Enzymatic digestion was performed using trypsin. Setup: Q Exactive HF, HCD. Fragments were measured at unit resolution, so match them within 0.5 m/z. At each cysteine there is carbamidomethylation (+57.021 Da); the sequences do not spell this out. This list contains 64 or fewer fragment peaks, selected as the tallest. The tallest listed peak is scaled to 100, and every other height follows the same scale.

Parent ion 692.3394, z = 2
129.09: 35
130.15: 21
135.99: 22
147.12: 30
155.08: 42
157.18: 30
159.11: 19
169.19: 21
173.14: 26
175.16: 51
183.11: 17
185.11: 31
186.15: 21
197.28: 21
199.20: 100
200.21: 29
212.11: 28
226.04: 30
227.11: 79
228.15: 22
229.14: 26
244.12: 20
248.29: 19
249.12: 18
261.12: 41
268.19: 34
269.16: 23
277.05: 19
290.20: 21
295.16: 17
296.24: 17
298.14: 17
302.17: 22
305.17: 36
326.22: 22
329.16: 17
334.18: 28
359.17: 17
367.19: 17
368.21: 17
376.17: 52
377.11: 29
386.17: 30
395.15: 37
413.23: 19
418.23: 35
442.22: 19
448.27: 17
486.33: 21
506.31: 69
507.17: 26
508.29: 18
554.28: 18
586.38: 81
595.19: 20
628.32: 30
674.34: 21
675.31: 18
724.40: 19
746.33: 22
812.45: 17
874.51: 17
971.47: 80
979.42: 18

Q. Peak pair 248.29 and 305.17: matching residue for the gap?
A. The residue mass of glycine (G) is 57.02, which matches the gap of 56.88.

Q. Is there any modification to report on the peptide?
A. No, nothing to report.

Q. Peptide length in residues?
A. Number of residues: 16.

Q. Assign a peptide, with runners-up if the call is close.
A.
* PGGGGSPGACPALGTK (99%)

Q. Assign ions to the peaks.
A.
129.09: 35 y1-H2O+
130.15: 21 n/a
135.99: 22 n/a
147.12: 30 y1+
155.08: 42 b2+
157.18: 30 n/a
159.11: 19 n/a
169.19: 21 n/a
173.14: 26 n/a
175.16: 51 n/a
183.11: 17 n/a
185.11: 31 n/a
186.15: 21 n/a
197.28: 21 n/a
199.20: 100 n/a
200.21: 29 n/a
212.11: 28 b3+
226.04: 30 n/a
227.11: 79 n/a
228.15: 22 n/a
229.14: 26 n/a
244.12: 20 n/a
248.29: 19 y2+
249.12: 18 n/a
261.12: 41 n/a
268.19: 34 n/a
269.16: 23 b4+
277.05: 19 n/a
290.20: 21 n/a
295.16: 17 n/a
296.24: 17 n/a
298.14: 17 a5+
302.17: 22 n/a
305.17: 36 y3+
326.22: 22 b5+
329.16: 17 n/a
334.18: 28 n/a
359.17: 17 n/a
367.19: 17 n/a
368.21: 17 n/a
376.17: 52 n/a
377.11: 29 n/a
386.17: 30 n/a
395.15: 37 b6-H2O+
413.23: 19 b6+
418.23: 35 y4+
442.22: 19 n/a
448.27: 17 n/a
486.33: 21 y10++
506.31: 69 n/a
507.17: 26 n/a
508.29: 18 n/a
554.28: 18 n/a
586.38: 81 y6+
595.19: 20 n/a
628.32: 30 n/a
674.34: 21 n/a
675.31: 18 n/a
724.40: 19 n/a
746.33: 22 y7+
812.45: 17 n/a
874.51: 17 y9+
971.47: 80 y10+
979.42: 18 n/a